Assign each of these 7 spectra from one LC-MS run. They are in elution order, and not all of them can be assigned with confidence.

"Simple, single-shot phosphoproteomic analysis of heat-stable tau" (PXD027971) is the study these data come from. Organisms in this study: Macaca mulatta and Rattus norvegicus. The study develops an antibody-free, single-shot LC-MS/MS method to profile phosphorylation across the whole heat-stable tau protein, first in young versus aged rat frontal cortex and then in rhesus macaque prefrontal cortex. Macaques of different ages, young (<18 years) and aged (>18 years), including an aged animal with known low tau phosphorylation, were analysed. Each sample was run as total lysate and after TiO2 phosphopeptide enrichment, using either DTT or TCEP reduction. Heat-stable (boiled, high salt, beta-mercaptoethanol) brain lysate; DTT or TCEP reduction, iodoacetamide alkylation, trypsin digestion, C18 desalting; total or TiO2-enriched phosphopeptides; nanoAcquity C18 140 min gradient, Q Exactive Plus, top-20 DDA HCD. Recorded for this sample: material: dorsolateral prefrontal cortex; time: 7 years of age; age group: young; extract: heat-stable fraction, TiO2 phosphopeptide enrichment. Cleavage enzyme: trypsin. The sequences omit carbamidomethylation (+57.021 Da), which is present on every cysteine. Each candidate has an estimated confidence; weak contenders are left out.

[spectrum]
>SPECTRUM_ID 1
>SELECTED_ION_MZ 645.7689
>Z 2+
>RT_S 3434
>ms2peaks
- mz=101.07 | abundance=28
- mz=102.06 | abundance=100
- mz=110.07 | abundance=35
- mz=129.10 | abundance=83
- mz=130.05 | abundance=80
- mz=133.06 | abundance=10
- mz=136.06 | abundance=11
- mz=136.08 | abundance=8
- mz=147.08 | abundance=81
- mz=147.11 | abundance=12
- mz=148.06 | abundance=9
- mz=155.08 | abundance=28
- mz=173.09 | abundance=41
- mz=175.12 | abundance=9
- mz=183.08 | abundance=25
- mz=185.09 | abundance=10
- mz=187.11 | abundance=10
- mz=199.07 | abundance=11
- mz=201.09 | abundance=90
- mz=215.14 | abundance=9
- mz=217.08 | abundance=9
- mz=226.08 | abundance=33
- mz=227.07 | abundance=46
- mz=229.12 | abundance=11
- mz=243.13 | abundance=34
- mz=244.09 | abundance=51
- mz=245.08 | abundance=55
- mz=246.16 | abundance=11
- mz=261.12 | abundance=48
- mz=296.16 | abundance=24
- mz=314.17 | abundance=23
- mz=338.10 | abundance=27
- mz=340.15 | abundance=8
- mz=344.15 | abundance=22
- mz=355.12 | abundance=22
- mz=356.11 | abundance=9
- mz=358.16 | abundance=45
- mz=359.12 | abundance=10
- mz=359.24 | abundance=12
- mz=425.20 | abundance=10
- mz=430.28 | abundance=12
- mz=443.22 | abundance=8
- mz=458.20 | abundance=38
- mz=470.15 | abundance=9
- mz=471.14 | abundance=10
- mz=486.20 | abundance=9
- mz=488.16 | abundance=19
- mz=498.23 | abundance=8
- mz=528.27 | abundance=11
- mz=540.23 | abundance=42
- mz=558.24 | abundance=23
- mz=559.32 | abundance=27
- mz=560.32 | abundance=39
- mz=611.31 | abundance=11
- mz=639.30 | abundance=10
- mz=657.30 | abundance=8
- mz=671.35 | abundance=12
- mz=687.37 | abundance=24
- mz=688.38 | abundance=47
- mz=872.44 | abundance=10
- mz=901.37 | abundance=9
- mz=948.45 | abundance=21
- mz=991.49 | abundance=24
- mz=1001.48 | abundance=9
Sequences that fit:
1) EALQ[Deamidated]DVEDENQ: 0.99
Theoretical neutral mass: 1289.5259 Da
Matched intensity: 53%
Bond coverage: 7 of 10
Neutral mass: 1289.523 Da
Ions assigned:
| m/z | ion |
|---|---|
| 101.07 | immonium Q |
| 102.06 | a1 |
| 130.05 | y1-NH3 |
| 147.08 | y1 |
| 173.09 | a2 |
| 183.08 | b2-H2O |
| 201.09 | b2 |
| 217.08 | Q[Deamidated]D-CO internal |
| 229.12 | VE internal |
| 244.09 | y2-NH3 |
| 245.08 | Q[Deamidated]D internal |
| 261.12 | y2 |
| 296.16 | b3-H2O |
| 314.17 | b3 |
| 344.15 | Q[Deamidated]DV internal |
| 358.16 | LQ[Deamidated]D internal |
| 359.12 | DEN internal |
| 425.20 | b4-H2O |
| 443.22 | b4 |
| 488.16 | y4-NH3 |
| 540.23 | b5-H2O |
| 558.24 | b5 |
| 639.30 | b6-H2O |
| 657.30 | b6 |

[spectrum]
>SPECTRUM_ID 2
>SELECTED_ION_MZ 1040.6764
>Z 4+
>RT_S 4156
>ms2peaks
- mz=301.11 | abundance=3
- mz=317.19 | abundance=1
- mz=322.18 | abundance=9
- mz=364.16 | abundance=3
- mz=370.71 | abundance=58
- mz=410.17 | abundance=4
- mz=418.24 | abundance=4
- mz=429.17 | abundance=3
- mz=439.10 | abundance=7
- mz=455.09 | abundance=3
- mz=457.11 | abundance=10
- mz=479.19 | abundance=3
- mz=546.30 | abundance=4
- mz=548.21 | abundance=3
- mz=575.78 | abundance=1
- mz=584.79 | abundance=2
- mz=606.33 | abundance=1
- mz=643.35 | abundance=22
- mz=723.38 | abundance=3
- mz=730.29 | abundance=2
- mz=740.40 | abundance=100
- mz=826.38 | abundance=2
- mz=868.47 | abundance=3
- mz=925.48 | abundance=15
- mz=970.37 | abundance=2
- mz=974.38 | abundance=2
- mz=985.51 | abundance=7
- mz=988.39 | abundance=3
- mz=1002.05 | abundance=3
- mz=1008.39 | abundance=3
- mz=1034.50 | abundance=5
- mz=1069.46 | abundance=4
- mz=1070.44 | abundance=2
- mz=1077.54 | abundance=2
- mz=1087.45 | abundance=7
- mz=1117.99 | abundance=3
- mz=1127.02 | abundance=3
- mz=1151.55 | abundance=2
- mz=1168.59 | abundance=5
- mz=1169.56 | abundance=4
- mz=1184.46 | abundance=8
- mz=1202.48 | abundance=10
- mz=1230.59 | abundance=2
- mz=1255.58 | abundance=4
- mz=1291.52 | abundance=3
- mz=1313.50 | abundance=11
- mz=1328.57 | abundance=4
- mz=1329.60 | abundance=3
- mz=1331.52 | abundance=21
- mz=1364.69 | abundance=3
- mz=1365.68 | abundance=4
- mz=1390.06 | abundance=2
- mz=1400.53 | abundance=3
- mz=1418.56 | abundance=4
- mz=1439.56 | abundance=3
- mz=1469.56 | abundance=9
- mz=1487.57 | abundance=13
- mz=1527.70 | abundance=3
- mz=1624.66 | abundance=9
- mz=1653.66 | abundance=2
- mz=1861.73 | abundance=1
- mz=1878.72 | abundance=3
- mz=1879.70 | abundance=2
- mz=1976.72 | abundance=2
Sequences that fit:
1) EEVDEDRDVDESS[Phospho]PQDS[Phospho]PPSRVS[Phospho]PVQDGQPPQTAAR: 0.70
2) EEVDEDRDVDESS[Phospho]PQDS[Phospho]PPS[Phospho]RVSPVQDGQPPQTAAR: 0.15
Neutral mass: 4158.676 Da
Ions assigned for the first candidate:
| m/z | ion |
|---|---|
| 301.11 | QDG internal |
| 317.19 | y3 |
| 322.18 | y6++ |
| 370.71 | y7++ |
| 418.24 | y4 |
| 429.17 | QDGQ internal |
| 546.30 | y5 |
| 575.78 | y11-H2O++ |
| 584.79 | y11++ |
| 643.35 | y6 |
| 723.38 | y7-NH3 |
| 740.40 | y7 |
| 868.47 | y8 |
| 925.48 | y9 |
| 970.37 | b8-H2O |
| 985.51 | y19-H3PO4++ |
| 988.39 | b8 |
| 1034.50 | y19++ |
| 1087.45 | b9 |
| 1117.99 | y20++ |
| 1151.55 | y11-NH3 |
| 1184.46 | b10-H2O |
| 1202.48 | b10 |
| 1313.50 | b11-H2O |
| 1331.52 | b11 |
| 1364.69 | y13 |
| 1365.68 | y13 isotope |
| 1400.53 | b12-H2O |
| 1418.56 | b12 |
| 1487.57 | b13-H3PO4 |

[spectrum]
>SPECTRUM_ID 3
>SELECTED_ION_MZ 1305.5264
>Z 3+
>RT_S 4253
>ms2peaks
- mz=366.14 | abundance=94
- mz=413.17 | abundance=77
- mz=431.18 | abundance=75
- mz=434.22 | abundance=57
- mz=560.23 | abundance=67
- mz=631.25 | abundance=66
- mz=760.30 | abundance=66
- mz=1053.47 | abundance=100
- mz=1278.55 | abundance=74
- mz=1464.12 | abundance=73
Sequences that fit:
1) AETEEAEEPEEDGEEHICVSASKHS[Phospho]PTEYEESAK with an M+1 precursor: 0.45
2) AETEEAEEPEEDGEEHICVSAS[Phospho]KHSPTEYEESAK with an M+1 precursor: 0.10
3) AETEEAEEPEEDGEEHICVS[Phospho]ASKHSPTEYEESAK with an M+1 precursor: 0.05
Neutral mass: 3913.557 Da (M+1 peak)
Ions assigned for the first candidate:
| m/z | ion |
|---|---|
| 413.17 | b4-H2O |
| 431.18 | b4 |
| 434.22 | y4 |
| 560.23 | b5 |
| 631.25 | b6 |
| 760.30 | b7 |
| 1053.47 | y9 |
| 1464.12 | y26-H3PO4++ |

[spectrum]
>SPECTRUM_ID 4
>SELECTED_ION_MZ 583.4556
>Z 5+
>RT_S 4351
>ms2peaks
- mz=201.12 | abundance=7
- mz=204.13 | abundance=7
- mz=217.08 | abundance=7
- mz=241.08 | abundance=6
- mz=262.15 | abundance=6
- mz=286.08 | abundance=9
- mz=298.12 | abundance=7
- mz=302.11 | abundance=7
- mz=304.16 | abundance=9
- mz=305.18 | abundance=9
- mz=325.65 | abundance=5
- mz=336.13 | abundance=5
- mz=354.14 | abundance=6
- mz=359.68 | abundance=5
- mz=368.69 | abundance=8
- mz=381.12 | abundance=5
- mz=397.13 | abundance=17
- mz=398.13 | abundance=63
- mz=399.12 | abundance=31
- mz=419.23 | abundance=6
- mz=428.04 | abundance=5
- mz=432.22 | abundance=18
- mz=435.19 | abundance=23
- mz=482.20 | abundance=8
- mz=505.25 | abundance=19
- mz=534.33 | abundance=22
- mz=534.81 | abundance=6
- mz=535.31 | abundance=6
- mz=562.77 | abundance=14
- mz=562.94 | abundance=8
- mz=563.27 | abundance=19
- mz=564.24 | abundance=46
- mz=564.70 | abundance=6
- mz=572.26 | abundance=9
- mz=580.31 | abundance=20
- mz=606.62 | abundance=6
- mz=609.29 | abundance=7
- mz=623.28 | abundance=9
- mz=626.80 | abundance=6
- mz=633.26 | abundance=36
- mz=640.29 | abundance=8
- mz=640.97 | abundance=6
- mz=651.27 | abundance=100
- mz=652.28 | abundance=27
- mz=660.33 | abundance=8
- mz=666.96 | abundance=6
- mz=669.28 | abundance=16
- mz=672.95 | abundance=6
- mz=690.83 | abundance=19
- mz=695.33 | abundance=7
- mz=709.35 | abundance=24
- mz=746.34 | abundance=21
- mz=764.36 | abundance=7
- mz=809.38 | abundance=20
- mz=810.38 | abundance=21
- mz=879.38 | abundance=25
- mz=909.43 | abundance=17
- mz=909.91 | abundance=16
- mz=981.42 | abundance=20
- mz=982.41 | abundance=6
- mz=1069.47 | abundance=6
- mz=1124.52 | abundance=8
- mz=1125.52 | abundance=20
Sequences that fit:
1) ESVHESIDT[Phospho]MSPMHKN[Deamidated]GDKEFQTGK: 0.90
Theoretical neutral mass: 2912.2358 Da
Matched intensity: 46%
Bond coverage: 13 of 24
Neutral mass: 2912.242 Da
Ions assigned:
| m/z | ion |
|---|---|
| 201.12 | SI internal |
| 204.13 | y2 |
| 217.08 | b2 |
| 305.18 | y3 |
| 336.13 | HES-H2O internal |
| 354.14 | HES internal |
| 419.23 | y7++ |
| 435.19 | b4-H2O |
| 505.25 | y9++ |
| 562.77 | y10++ |
| 563.27 | y10++ isotope |
| 564.24 | b5-H2O |
| 580.31 | y5 |
| 626.80 | y11++ |
| 651.27 | b6-H2O |
| 669.28 | b6 |
| 672.95 | y17+++ |
| 695.33 | y12++ |
| 709.35 | y6 |
| 764.36 | b7-H2O |
| 809.38 | y14++ |
| 879.38 | b8-H2O |
| 909.91 | y16-NH3++ |
| 1124.52 | y10 |

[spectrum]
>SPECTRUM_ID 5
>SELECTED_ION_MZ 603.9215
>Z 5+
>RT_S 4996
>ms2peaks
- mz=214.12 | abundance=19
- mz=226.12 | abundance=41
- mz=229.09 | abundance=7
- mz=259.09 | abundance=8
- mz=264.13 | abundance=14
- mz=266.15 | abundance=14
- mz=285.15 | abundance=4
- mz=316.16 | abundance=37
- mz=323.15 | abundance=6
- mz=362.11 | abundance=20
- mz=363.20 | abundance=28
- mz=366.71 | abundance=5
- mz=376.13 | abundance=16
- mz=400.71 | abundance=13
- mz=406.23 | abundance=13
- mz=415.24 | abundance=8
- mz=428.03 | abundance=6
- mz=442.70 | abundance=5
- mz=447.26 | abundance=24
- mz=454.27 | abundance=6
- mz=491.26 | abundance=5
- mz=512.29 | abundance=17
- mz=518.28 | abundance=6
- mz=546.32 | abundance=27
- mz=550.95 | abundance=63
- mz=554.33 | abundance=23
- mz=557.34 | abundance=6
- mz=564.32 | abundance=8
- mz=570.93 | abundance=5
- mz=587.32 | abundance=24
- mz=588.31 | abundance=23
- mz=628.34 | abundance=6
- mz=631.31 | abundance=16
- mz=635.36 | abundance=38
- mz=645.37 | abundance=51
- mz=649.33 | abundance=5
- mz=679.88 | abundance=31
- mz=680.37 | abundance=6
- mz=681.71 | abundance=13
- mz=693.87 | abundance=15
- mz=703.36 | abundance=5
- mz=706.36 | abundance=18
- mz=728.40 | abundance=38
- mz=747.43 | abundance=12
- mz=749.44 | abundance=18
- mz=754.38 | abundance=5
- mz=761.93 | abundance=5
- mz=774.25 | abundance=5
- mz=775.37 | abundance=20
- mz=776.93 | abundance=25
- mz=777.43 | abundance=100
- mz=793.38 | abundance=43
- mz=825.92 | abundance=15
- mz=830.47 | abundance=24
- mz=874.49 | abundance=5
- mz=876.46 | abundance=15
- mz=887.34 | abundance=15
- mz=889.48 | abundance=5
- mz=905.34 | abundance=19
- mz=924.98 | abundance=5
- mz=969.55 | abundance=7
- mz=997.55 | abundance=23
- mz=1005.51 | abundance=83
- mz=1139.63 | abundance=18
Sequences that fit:
1) AAAAARPPAPPPAPQPPS[Phospho]PTPSPPRPTLAR with an M+1 precursor: 0.90
Theoretical neutral mass: 3013.5651 Da
Matched intensity: 44%
Bond coverage: 11 of 29
Neutral mass: 3014.571 Da (M+1 peak)
Ions assigned:
| m/z | ion |
|---|---|
| 214.12 | b3 |
| 266.15 | PPA internal |
| 285.15 | b4 |
| 362.11 | PPS[Phospho] internal |
| 363.20 | PPAP internal |
| 454.27 | y8++ |
| 491.26 | PPAPQ internal |
| 512.29 | b6 |
| 546.32 | y10++ |
| 550.95 | y15+++ |
| 557.34 | y5 |
| 588.31 | PPPAPQ internal |
| 645.37 | y12++ |
| 679.88 | y13-H3PO4++ |
| 728.40 | y14-H3PO4++ |
| 749.44 | a9 |
| 776.93 | y15-H3PO4++ |
| 777.43 | b9 |
| 825.92 | y15++ |
| 874.49 | b10 |
| 889.48 | y17-H3PO4++ |
| 1139.63 | b13 |

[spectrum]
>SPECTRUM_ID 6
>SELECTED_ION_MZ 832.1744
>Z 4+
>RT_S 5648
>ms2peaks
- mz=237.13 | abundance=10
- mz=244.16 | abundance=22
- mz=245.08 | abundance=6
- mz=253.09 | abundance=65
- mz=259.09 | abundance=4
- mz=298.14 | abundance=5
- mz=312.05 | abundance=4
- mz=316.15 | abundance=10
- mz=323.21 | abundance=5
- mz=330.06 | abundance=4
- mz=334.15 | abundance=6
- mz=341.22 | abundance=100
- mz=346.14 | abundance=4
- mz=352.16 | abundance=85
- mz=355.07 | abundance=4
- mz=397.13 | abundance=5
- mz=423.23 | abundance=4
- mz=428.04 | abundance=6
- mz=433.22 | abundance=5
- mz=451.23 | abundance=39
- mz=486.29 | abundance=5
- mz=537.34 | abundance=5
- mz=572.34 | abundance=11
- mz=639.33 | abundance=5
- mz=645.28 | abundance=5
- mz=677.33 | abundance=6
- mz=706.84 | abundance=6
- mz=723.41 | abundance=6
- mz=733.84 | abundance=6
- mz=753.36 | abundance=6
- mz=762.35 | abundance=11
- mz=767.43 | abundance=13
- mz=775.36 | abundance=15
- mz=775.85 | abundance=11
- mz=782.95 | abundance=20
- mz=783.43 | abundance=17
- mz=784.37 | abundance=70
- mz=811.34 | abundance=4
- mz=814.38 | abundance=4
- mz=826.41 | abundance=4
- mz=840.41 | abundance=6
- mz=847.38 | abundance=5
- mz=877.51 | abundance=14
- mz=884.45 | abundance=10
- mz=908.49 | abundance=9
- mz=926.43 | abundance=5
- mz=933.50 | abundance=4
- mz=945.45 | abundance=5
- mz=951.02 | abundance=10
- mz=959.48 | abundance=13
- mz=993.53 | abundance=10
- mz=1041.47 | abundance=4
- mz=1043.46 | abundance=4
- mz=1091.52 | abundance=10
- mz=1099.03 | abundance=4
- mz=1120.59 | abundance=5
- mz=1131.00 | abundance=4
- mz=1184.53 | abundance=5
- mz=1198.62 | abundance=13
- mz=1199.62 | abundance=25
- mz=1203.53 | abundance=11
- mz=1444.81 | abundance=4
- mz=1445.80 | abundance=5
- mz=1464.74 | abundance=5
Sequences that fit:
1) DHVVPEPLKNES[Phospho]PVTSAPVKDQGPSVPVPPK with an M+1 precursor: 0.45
2) DHVVPEPLKN[Deamidated]ES[Phospho]PVTSAPVKDQGPSVPVPPK: 0.20
3) DHVVPEPLKNES[Phospho]PVTSAPVKDQ[Deamidated]GPSVPVPPK: 0.10
4) DHVVPEPLKNESPVTS[Phospho]APVKDQGPSVPVPPK with an M+1 precursor: 0.10
Neutral mass: 3324.668 Da (M+1 peak)
Ions assigned for the first candidate:
| m/z | ion |
|---|---|
| 237.13 | HV internal |
| 244.16 | y2 |
| 253.09 | b2 |
| 323.21 | y3-H2O |
| 334.15 | b3-H2O |
| 341.22 | y3 |
| 352.16 | b3 |
| 423.23 | a4 |
| 433.22 | b4-H2O |
| 451.23 | b4 |
| 537.34 | y5 |
| 677.33 | b6 |
| 877.51 | y9 |
| 1120.59 | y11 |
| 1444.81 | y14 |

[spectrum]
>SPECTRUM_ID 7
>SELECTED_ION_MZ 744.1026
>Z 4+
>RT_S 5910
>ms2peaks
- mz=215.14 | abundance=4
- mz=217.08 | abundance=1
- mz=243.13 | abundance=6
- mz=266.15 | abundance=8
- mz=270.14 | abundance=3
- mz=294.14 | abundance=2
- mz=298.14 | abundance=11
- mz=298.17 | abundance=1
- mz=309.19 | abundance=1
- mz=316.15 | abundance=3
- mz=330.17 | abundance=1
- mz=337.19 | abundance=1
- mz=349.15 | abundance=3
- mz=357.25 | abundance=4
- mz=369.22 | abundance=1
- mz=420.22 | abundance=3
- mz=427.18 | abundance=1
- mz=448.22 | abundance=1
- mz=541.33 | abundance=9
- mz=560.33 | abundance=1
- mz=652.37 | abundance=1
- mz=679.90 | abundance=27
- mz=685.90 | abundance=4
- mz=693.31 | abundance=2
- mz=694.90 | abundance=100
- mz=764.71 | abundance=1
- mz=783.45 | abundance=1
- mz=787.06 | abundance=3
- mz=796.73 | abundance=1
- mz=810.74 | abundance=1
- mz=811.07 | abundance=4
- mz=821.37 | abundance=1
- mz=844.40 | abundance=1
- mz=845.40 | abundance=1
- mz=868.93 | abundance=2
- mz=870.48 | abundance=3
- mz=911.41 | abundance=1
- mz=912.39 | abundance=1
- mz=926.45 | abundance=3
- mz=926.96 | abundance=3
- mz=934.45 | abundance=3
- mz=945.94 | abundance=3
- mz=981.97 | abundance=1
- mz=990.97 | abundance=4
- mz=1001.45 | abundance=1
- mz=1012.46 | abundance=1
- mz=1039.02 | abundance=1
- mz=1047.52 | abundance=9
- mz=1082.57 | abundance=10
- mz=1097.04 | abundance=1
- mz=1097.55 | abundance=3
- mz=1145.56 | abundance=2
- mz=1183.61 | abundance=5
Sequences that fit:
1) DSLEAS[Phospho]PVLEDNSSHKTPDSLEPSPLK with an M+1 precursor: 0.90
2) DS[Phospho]LEASPVLEDNSSHKTPDSLEPSPLK with an M+1 precursor: 0.10
Theoretical neutral mass: 2971.3700 Da
Matched intensity: 28%
Bond coverage: 13 of 26
Neutral mass: 2972.381 Da (M+1 peak)
Ions assigned for the first candidate:
| m/z | ion |
|---|---|
| 298.14 | b3-H2O |
| 316.15 | b3 |
| 330.17 | SLE internal |
| 357.25 | y3 |
| 427.18 | b4-H2O |
| 541.33 | y5 |
| 652.37 | y6-H2O |
| 783.45 | y7 |
| 868.93 | y16++ |
| 870.48 | y8 |
| 926.45 | y17++ |
| 981.97 | y18-H2O++ |
| 990.97 | y18++ |
| 1039.02 | y19-NH3++ |
| 1047.52 | y19++ |
| 1082.57 | y10 |
| 1097.04 | y20++ |
| 1097.55 | y20++ isotope |
| 1145.56 | y21++ |
| 1183.61 | y11 |